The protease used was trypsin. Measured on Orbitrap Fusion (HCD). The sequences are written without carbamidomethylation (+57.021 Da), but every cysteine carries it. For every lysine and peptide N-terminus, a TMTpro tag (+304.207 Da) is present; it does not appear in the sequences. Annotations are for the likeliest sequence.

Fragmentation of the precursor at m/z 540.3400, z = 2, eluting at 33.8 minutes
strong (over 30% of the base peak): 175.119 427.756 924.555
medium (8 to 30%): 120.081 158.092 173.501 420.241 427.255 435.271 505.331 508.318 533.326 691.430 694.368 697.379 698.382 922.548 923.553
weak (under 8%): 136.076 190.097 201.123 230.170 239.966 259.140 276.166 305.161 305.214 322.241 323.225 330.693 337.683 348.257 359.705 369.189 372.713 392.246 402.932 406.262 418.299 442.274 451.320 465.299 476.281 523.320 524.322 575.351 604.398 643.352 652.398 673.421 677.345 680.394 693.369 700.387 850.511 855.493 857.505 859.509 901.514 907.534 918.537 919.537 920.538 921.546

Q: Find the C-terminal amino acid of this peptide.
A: Arginine (R)

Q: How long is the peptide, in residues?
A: Number of residues: 7.

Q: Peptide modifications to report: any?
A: No, there is none to report.

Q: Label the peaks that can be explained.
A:
175.119	y1
276.166	y2
476.281	y4
575.351	y5
406.262	b1
505.331	b2
604.398	b3
691.430	b4
158.092	y1-NH3
259.140	y2-NH3
673.421	b4-H2O
305.214	intact tag

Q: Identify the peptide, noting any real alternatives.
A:
#1 TVVSLTR | 98%

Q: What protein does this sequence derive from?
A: ATP-dependent translocase ABCB1 (Abcb1, P43245), residues 906 to 912; the same sequence is also encoded elsewhere (other genes: 4).